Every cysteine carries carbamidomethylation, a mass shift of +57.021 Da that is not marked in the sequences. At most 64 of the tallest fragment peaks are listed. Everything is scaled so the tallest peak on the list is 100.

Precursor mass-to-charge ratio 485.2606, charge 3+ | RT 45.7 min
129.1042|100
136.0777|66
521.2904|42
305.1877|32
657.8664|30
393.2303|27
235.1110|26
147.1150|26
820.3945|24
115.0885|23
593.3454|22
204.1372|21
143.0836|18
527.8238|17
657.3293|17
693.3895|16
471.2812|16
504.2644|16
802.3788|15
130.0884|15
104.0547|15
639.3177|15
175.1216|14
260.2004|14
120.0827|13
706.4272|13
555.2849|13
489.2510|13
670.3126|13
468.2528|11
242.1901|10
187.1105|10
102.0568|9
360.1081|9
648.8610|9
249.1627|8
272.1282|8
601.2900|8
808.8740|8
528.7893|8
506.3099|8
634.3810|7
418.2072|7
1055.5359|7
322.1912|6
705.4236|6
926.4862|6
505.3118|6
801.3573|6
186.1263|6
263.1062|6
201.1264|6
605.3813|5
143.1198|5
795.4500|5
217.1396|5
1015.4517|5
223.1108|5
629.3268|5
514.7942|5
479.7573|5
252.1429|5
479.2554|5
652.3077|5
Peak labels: a1 102.0568, Imm-F 120.0827, Imm-Y 136.0777, y1 175.1216, y2 322.1912, y3 393.2303, parent-H2O^3 479.2554, y4-NH3 504.2644, y4 521.2904, y5 634.3810, b5-H2O 639.3177, b5 657.3293, b6-H2O 802.3788, b6 820.3945, y7 926.4862, y8 1055.5359
Sequences that fit:
  ELREEYLQAFR (99%)
PTMs: none; Formula: C65H100N18O20; Monoisotopic mass: 1452.7361 Da; Intensity explained: 31%; Bonds covered: 8 of 10; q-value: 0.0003; Protein: UPF0291 protein CKN69_07505 (CKN69_07505, A0A2R7ZZM5); Location: 32-42; Taxon: Carnobacterium divergens; Stretches of unproven order: E1-R3

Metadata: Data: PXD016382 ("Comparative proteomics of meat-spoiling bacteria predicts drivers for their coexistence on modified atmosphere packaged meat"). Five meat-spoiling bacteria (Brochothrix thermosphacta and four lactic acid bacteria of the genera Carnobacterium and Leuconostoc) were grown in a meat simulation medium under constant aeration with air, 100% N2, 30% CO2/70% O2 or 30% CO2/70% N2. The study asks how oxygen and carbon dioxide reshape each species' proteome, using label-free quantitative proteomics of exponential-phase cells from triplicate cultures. The sample: material: bacterial cells; medium: meat simulation medium; time: exponential growth phase. Digestion: trypsin. Which instrument and fragmentation? Q Exactive HF-X and HCD.